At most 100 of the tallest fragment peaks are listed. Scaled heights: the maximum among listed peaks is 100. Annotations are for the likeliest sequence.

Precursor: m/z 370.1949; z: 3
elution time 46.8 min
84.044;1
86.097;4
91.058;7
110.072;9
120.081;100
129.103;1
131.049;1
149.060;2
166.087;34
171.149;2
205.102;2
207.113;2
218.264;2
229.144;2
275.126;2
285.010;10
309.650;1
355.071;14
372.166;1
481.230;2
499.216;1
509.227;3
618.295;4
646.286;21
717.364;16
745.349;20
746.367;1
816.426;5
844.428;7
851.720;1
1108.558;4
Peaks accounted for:
  166.087 y1 +F
  372.166 b3 +FSH
  509.227 b4 +H
  646.286 b5 +H
  745.349 b6 +V
  844.428 b7 +V
  207.113 a2
  481.230 a4
  618.295 a5
  717.364 a6
  816.426 a7
  275.126 internal-HH
  499.216 internal-SHHH
  110.072 imm. H
  120.081 imm. F
Proposed sequence: FSHHHVVVF
Confidence: 99%
Alternatives: none found
Modified residues: none
Elemental formula: C54H73N15O11
Theoretical neutral mass: 1107.5614 Da
Precursor error: +1.3 ppm
Explained intensity: 80%
Bond coverage: 6 of 8
Species: Homo sapiens
Order not fixed by the main ion series: F1-H3

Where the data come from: In terms of species, the sample is from Homo sapiens. Sample details: extract: MHC class I immunoprecipitated peptides. The peptides under study were measured in the absence of a protease digestion step. Mass spectrometer used: orbitrap.